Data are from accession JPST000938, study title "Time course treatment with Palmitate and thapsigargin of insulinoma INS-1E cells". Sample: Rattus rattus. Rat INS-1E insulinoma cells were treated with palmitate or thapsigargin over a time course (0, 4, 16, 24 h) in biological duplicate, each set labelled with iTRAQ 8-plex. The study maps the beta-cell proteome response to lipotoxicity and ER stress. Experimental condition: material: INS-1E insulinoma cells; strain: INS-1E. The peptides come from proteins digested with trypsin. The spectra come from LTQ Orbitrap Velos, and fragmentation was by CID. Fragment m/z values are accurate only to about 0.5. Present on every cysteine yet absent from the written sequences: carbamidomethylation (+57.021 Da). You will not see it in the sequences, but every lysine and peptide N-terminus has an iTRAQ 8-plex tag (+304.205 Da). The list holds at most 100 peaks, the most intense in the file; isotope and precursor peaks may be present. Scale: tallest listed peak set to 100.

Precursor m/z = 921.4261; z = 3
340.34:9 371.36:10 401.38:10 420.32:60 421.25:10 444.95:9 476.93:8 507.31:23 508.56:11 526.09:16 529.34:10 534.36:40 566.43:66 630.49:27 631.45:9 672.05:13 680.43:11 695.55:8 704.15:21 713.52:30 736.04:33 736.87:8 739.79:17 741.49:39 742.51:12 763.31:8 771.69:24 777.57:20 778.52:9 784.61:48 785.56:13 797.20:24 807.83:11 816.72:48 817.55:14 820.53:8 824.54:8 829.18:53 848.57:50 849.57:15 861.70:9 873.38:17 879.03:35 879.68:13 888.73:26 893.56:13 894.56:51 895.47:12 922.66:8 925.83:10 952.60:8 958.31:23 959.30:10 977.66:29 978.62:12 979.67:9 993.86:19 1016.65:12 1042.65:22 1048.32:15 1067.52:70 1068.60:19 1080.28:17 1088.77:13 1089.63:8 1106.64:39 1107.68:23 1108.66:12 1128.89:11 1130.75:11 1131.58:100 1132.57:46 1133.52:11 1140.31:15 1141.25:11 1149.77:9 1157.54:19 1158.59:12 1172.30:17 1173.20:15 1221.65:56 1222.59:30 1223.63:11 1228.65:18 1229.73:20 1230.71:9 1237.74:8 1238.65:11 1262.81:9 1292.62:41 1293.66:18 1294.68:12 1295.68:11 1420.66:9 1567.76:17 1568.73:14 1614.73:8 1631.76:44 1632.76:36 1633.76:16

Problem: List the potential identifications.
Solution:
* DSPHM(ox)QDPNQADEEAM(ox)TQIIR (confidence 99%)

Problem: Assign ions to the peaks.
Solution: y(3)+ = 401.38; y(4)+ = 529.34; y(5)+ = 630.49; y(6)+ = 777.57; y(7)+ = 848.57; y(8)+ = 977.66; y(9)+ = 1106.64; y(10)+ = 1221.65; y(11)+ = 1292.62; y(12)+ = 1420.66; y(14)+ = 1631.76; y(14)++ = 816.72; y(18)++ = 1080.28; y(19)++ = 1128.89; y(20)++ = 1172.30; b(1)+ = 420.32; b(2)+ = 507.31; b(4)+ = 741.49; b(4)++ = 371.36; b(5)++ = 444.95; b(6)+ = 1016.65; b(7)+ = 1131.58; b(7)++ = 566.43; b(8)+ = 1228.65; b(9)++ = 672.05; b(10)++ = 736.04; b(11)++ = 771.69; b(12)++ = 829.18; b(13)++ = 893.56; b(14)++ = 958.31; b(15)++ = 993.86; a(4)+ = 713.52; b(1)+ 13C = 421.25; y(5)+ 13C = 631.45; b(4)+ 13C = 742.51; y(6)+ 13C = 778.52; y(7)+ 13C = 849.57; y(8)+ 13C = 978.62; y(9)+ 13C = 1107.68; b(7)+ 13C = 1132.57; y(10)+ 13C = 1222.59; y(11)+ 13C = 1293.66; y(14)+ 13C = 1632.76

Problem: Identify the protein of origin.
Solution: Nuclear transcription factor Y subunit alpha (Nfya, P18576, Rattus norvegicus), residues 319 to 339.

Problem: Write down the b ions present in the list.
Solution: b1, b2, b4, b5, b6, b7, b8, b9, b10, b11, b12, b13, b14 and b15.

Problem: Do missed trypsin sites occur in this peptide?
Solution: The peptide contains none.

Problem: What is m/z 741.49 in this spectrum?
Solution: m/z 741.49 is identified as b(4)+, representing the first 4 residues (DSPH), charge 1+.